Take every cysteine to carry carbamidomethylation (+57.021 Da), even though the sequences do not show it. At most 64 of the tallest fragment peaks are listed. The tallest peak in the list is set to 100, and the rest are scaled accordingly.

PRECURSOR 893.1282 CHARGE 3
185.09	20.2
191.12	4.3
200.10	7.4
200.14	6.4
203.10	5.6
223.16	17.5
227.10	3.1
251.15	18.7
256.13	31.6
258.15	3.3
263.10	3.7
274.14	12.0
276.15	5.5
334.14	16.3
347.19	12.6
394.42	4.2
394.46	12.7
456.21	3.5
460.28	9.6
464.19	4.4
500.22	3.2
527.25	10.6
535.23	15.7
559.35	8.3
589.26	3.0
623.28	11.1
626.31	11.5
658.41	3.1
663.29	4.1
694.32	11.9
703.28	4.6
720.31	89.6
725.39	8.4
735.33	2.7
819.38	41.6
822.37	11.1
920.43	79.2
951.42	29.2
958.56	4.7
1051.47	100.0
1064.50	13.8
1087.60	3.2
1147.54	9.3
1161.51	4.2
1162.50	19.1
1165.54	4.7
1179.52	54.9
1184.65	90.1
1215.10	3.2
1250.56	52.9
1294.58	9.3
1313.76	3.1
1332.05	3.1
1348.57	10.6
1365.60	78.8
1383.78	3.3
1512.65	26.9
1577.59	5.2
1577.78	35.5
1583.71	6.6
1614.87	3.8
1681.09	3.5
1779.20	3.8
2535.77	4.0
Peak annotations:
y2 276.15
y3 347.19
y4 460.28
y5 559.35
y6 658.41
y9 958.56
y10 1087.60
y11 1184.65
y13 1383.78
b2 251.15
b5 623.28
b6 694.32
b7 822.37
b8 951.42
b9 1064.50
b10 1165.54
b11 1294.58
y2-H2O 258.15
b10-H2O 1147.54
a2 223.16
internal PETQ 456.21
internal PETQA 527.25
internal PETQAV 626.31
Best match: HLDEQAQELTEAKPETQAVVIAEK
Estimated confidence: firm, 99%
Runners-up: none
Mods: none
Precursor mass error: +0.8 ppm
Intensity explained: 28%
Backbone bonds with an ion: 16 of 23
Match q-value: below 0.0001
Species: Schistosoma mansoni
Precursor neutral mass: 2676.363 Da
Order not shown by the fragments: H1-L2, D3-Q5, A12-K13, T16-A18, E23-K24
Probable second peptide in the scan: TTAFDAQMTVGQACER/2 at m/z 893.40, with b2 203.10, b3 274.14, y3 464.19, y4 535.23, y5 663.29, y6 720.31, b7 735.33, y7 819.38, y8 920.43, y9 1051.47, y10 1179.52, y11 1250.56, y13 1512.65

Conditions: The sample analysed here came from Schistosoma mansoni. The digest was prepared with trypsin.